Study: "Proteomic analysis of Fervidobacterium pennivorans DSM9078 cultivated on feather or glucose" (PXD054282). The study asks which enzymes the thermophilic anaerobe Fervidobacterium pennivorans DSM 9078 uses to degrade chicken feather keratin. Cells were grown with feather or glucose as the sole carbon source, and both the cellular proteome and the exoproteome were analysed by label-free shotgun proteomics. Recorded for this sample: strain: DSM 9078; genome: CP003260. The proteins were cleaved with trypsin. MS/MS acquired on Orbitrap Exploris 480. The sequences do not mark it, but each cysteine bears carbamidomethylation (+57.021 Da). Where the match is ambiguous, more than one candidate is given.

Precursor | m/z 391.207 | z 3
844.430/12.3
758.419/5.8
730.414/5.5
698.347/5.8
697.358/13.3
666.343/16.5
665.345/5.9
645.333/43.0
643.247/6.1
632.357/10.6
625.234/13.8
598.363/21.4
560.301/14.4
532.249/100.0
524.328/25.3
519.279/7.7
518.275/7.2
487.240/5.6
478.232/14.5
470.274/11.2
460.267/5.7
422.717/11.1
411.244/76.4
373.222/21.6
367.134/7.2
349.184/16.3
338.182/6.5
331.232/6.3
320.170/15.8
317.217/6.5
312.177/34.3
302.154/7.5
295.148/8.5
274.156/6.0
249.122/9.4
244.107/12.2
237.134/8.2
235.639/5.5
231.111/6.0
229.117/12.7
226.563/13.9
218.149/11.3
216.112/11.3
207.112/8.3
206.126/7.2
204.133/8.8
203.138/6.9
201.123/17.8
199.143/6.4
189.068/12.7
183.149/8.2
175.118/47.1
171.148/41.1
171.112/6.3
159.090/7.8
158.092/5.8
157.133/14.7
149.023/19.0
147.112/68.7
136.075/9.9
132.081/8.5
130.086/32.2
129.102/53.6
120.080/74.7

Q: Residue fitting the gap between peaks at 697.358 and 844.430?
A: The gap is 147.072, which matches phenylalanine (F), residue mass 147.068.

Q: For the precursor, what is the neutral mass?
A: 1170.599 Da, found by subtracting 1.00728 from the m/z and multiplying the difference by 3.

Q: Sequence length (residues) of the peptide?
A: Number of residues: 10.

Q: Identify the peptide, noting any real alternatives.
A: VVEFHNDLAK
Certainty: very strong, 99%

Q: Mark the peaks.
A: imm. F = 120.080 | y1-H2O = 129.102 | y1-NH3 = 130.086 | y1 = 147.112 | a2 = 171.148 | b2 = 199.143 | y2-NH3 = 201.123 | y2 = 218.149 | y3 = 331.232 | y6(2+) = 349.184 | int(HND) = 367.134 | y7(2+) = 422.717 | y8-H2O(2+) = 478.232 | y8(2+) = 487.240 | y5 = 560.301 | y6 = 697.358 | y7 = 844.430
Probable second peptide in the scan: RYPDLIVHR (3+, m/z 390.22): y1 = 175.118 | y2 = 312.177 | b2 = 320.170 | y3 = 411.244 | y4 = 524.328 | b4 = 532.249 | b5 = 645.333 | b6 = 758.419